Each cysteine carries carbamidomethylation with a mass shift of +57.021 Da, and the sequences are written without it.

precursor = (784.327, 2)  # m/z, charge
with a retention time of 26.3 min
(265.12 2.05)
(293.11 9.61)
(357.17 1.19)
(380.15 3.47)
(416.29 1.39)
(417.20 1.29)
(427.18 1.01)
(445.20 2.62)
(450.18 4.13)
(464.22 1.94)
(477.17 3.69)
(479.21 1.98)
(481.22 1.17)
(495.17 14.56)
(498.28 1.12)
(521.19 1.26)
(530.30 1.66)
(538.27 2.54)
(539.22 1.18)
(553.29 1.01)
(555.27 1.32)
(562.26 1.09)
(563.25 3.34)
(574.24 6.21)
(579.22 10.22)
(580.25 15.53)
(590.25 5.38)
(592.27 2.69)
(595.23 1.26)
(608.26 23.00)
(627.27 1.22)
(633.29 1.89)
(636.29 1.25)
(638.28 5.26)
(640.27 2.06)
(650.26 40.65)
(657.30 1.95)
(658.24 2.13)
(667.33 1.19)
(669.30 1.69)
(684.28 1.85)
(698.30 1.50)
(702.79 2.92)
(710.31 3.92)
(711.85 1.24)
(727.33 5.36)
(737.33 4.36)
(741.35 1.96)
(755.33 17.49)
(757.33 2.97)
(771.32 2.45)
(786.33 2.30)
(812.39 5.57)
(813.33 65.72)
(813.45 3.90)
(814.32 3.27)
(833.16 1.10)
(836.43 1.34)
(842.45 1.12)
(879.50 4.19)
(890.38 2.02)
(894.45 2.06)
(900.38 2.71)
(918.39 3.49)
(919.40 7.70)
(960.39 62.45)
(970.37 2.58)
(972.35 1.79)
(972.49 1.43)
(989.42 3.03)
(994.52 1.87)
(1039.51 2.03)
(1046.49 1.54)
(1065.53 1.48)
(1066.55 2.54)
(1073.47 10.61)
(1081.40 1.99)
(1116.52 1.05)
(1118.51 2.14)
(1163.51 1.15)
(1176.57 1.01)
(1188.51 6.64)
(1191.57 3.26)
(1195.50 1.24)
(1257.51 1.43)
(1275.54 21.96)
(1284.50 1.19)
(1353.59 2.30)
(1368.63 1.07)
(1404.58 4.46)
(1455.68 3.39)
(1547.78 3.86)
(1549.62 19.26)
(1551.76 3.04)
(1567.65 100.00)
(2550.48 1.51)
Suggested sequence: YESDLFYAECDR, very high
Molecular formula: C68H94N16O25S | Calculated monoisotopic mass: 1566.6297 Da | Order not fixed by the main ion series: C10-R12
Explained peaks: a2 (265.12) | b2 (293.11) | b3 (380.15) | internal ESDL (445.20) | y3 (450.18) | b4-H2O (477.17) | b4 (495.17) | y4 (579.22) | b5-H2O (590.25) | b5 (608.26) | y10²⁺ (638.28) | y5 (650.26) | y11²⁺ (702.79) | a6 (727.33) | b6 (755.33) | y6 (813.33) | b7-H2O (900.38) | b7 (918.39) | y7 (960.39) | b8 (989.42) | y8 (1073.47) | y9 (1188.51) | y10-H2O (1257.51) | y10 (1275.54) | y11 (1404.58) | precursor (1567.65)

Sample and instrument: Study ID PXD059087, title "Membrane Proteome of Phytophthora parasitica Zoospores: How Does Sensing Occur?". Sample: Phytophthora nicotianae. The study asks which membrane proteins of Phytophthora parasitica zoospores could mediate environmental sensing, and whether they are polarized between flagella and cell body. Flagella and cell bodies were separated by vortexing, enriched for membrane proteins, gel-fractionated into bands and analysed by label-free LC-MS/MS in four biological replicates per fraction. The sample: material: zoospore flagella membrane fraction; time: zoospore stage; medium: V8 liquid medium, then 2% water agar for 7 days, zoospores released in water; extract: membrane-enriched (Mem-PER), SDS-PAGE gel band in-gel tryptic digest. Proteins were cut into peptides with trypsin. The experiment used timsTOF Pro as its mass spectrometer.